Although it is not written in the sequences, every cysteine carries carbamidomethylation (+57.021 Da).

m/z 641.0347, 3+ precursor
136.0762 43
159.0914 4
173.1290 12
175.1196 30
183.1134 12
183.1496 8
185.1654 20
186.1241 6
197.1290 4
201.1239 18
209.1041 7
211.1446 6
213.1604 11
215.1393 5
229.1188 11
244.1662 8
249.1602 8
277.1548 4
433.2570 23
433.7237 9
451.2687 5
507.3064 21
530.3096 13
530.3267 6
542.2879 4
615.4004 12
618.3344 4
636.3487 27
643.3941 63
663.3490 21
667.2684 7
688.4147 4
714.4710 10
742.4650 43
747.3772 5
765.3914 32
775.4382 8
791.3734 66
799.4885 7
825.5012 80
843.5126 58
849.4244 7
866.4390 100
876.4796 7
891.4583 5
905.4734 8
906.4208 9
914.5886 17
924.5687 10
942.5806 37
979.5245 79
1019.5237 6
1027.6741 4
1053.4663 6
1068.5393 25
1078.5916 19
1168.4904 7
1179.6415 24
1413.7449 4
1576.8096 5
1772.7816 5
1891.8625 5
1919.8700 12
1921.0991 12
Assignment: RIYPIVTVITEEGFKR, 99%
Mods: none
Formula: C89H145N23O24
Cleavages seen: 11 of 15
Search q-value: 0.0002
Source protein: Proteasome subunit beta (prcB, A0ABY3ZBB1)
Residues: 214-229
Marked peaks: y7 (866.4390), b7-H2O (825.5012), y8 (979.5245), b5 (643.3941), b7 (843.5126), Imm-Y (136.0762), b6 (742.4650), b8 (942.5806), y6 (765.3914), y1 (175.1196), y5 (636.3487), y10 (1179.6415), b3 (433.2570), y4 (507.3064), internal-IV-CO (185.1654), y9 (1078.5916), internal-VT (201.1239), a8 (914.5886), b4 (530.3096), a5 (615.4004), internal-VT-H2O (183.1134), internal-VT-CO (173.1290), parent (1921.0991), internal-IV (213.1604), a6 (714.4710), b8-H2O (924.5687), y7++ (433.7237), internal-PI-CO (183.1496), internal-IY-CO (249.1602), internal-PI (211.1446), internal-IT (215.1393), y6-H2O (747.3772), y5-H2O (618.3344), internal-IY (277.1548), internal-IT-H2O (197.1290)

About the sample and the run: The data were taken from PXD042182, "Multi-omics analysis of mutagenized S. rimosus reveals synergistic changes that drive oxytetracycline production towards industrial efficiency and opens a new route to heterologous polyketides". Sample source (organism): Streptomyces rimosus subsp. rimosus. Protease: trypsin. The mass spectrometer used for acquisition was Q Exactive HF. Where isotope peaks gave a fragment's charge, it was converted to its singly charged m/z.